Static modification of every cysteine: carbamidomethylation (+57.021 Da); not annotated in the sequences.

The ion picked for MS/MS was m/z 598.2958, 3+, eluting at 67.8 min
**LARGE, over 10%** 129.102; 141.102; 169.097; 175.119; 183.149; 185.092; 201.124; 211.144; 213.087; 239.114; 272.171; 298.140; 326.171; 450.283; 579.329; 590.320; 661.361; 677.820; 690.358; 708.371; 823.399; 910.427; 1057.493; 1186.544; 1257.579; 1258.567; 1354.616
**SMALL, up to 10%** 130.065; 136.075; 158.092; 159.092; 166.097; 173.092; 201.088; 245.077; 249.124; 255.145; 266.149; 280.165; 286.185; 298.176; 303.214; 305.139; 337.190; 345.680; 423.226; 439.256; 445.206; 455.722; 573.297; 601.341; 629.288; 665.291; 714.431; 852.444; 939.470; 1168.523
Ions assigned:
175.12: y1
303.21: y2
450.28: y3
579.33: y4
708.37: y5
823.40: y6
910.43: y7
455.72: y7^2
1057.49: y8
1186.54: y9
1257.58: y10
629.29: y10^2
1354.62: y11
677.82: y11^2
211.14: b2
326.17: b3
439.26: b4
158.09: y1-NH3
286.19: y2-NH3
690.36: y5-H2O
345.68: y5-H2O^2
1168.52: y9-H2O
183.15: a2
298.18: a3
141.10: int. PA-CO
169.10: int. PA
173.09: int. AE-CO
185.09: int. PD-CO
201.09: int. AE
213.09: int. PD
245.08: int. N[+0.9840]E
298.14: int. PAE
423.23: int. PDLP
445.21: int. PAEF
Call: LPDLPAEFSN[+0.9840]EEFKR, 99%
Modified residues: deamidation on N10
Calculated mass: 1791.8679 Da
Error: -1.3 ppm
Bonds covered: 13 of 14
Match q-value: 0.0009

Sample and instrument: Taxon: Hyphomicrobium sp. MC8b. Recorded for this sample: strain: MC8b; material: cells; medium: mineral minimal medium; time: exponential phase; genome: PRJEB40967. Proteins were proteolysed with trypsin. The instrument used was Q Exactive HF.